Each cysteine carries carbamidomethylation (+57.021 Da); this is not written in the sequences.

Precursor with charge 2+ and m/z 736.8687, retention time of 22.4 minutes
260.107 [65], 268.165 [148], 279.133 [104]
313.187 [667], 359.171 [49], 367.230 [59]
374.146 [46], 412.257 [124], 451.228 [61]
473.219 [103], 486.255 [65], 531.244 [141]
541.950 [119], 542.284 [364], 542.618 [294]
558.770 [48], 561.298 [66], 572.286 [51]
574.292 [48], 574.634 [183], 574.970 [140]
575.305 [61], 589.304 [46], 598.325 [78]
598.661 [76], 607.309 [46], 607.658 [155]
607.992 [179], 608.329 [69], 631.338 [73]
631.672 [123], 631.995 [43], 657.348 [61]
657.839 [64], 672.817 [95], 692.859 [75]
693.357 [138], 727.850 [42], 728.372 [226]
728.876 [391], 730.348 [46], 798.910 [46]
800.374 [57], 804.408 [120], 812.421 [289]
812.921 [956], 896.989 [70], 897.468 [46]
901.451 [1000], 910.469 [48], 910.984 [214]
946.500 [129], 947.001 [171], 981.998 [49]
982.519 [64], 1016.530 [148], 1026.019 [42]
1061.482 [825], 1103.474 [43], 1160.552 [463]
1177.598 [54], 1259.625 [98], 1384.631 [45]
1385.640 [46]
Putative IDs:
- VNVVCPGWTAVDR (99%)
PTMs: only the fixed ones | Chemical formula: C64H101N19O19S | Calculated monoisotopic mass: 1471.7242 Da | Precursor mass error: -0.9 ppm | Matched intensity: 38% | Bond coverage: 6 of 12 | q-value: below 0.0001 | Observed mass: 1471.723 Da | Order not fixed by the main ion series: V1-N2, G7-W8, T9-R13
Identified fragments: 313.187 b3; 359.171 int. WTA; 412.257 b4; 451.228 y8 2+; 473.219 int. NVVC; 531.244 y9 2+; 561.298 y5; 572.286 b5; 730.348 y6-NH3; 804.408 y7; 901.451 y8; 1061.482 y9; 1160.552 y10; 1259.625 y11

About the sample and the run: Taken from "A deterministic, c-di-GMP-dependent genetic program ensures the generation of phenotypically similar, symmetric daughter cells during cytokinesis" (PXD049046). Sample: Myxococcus xanthus. Sample conditions: material: cells; treatment: biotin 100 µM and cephalexin 35 µg/ml; time: 4 h; medium: 1% CTT liquid medium; extract: streptavidin enrichment of biotinylated proteins, on-bead tryptic digest. Enzyme: trypsin. Instrument: Orbitrap Exploris 480 (fragmentation by HCD).